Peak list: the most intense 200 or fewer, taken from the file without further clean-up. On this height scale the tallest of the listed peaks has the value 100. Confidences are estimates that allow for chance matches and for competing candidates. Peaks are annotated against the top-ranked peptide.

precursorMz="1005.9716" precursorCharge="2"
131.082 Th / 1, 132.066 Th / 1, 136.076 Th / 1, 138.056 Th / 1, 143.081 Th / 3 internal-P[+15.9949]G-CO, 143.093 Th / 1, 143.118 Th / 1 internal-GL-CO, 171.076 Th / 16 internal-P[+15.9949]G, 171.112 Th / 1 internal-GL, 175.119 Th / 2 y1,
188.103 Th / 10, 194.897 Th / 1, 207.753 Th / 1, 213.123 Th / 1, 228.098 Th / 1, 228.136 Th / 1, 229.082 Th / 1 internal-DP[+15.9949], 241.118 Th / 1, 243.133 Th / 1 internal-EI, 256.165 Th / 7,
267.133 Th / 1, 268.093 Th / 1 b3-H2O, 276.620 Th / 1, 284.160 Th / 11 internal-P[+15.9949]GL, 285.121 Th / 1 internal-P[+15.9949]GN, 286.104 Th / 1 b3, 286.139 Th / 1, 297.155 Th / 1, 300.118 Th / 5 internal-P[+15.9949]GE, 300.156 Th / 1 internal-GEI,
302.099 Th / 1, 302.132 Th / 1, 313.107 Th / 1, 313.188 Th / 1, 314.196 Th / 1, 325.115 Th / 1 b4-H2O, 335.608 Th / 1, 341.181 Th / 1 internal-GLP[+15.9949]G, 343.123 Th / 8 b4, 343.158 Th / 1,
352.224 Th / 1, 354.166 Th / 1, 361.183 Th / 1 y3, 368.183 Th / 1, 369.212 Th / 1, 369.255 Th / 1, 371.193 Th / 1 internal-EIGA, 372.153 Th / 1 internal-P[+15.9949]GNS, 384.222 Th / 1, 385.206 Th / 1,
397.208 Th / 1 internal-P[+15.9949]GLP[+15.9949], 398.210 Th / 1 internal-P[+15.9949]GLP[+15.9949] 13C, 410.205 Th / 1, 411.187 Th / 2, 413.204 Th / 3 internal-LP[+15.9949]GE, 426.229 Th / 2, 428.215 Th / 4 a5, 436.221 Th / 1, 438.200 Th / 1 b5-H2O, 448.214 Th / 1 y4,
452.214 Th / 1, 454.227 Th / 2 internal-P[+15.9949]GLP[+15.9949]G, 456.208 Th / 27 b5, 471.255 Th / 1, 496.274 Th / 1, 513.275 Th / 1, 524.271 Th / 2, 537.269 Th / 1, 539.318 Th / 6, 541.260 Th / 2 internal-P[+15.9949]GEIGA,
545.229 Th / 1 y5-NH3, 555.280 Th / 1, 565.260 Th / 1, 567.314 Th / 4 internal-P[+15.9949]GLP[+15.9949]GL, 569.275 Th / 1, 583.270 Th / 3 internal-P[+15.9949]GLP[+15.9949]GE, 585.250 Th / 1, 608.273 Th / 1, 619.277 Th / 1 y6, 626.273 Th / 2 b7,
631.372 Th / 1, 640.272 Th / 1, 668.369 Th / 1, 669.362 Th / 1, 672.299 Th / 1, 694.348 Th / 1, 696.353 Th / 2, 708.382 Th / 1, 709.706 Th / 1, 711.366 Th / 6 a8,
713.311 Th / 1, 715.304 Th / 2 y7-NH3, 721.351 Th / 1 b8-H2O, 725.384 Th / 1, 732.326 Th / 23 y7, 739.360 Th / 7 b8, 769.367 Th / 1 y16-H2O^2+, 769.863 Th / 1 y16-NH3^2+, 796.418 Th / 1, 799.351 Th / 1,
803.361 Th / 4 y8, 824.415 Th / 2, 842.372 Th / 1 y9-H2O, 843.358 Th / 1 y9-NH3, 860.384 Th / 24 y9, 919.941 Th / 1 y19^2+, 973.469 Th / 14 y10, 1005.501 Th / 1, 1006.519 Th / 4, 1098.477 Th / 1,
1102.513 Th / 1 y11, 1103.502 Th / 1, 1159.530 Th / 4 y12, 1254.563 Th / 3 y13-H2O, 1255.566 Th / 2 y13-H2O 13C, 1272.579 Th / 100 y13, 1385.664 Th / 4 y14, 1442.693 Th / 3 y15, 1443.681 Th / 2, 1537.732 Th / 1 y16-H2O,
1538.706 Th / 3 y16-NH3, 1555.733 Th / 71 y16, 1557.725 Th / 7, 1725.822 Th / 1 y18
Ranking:
1) GDP[+15.9949]GLP[+15.9949]GLP[+15.9949]GEIGAP[+15.9949]GNSGER, 0.70
Neutral mass: 2009.929 Da

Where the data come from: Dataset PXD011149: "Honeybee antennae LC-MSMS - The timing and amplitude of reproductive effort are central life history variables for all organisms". Biological source: Apis mellifera. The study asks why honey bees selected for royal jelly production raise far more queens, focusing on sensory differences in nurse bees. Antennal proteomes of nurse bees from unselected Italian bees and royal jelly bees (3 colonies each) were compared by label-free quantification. The protein sample was treated with trypsin for digestion. Instrument of acquisition: Q Exactive.